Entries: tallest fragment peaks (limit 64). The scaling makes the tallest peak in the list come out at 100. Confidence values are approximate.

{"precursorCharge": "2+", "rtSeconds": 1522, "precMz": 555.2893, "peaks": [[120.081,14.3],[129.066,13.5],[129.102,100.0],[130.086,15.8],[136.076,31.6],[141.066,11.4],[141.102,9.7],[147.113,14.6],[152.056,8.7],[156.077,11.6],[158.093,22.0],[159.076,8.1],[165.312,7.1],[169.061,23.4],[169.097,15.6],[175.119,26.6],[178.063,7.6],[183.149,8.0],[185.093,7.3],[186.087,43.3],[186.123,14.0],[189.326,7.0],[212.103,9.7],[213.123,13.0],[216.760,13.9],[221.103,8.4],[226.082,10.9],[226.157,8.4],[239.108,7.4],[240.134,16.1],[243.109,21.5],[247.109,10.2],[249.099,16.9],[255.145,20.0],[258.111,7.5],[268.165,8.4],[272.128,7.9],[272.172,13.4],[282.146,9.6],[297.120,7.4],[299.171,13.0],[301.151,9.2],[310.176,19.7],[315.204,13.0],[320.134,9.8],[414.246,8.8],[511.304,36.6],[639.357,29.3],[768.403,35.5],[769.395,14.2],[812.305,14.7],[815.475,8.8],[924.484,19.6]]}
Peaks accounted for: 175.119: y1 +R, 272.172: y2 +P, 414.246: y4 +AA, 511.304: y5 +P, 639.357: y7 +GA, 768.403: y8 +E, 924.484: y10 +GV, 186.087: b2 +GQ, 243.109: b3 +G, 255.145: y2-NH3, 169.061: b2-NH3, 226.082: b3-NH3, 158.093: a2, 240.134: internal APA
Putative IDs:
1. GQGVEGAPAAPR (secure)
Molecular formula: C46H76N16O16
Theoretical neutral mass: 1108.5625 Da
Matched intensity: 38%
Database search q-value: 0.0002
Stretches of unproven order: G1-Q2, G6-A7

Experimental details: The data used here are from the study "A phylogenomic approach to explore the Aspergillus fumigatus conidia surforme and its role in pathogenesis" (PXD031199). The sample: material: conidial surface peptides (trypsin shaving); medium: potato dextrose agar. The digest was prepared with trypsin. Measurements were performed with Q Exactive HF as the instrument.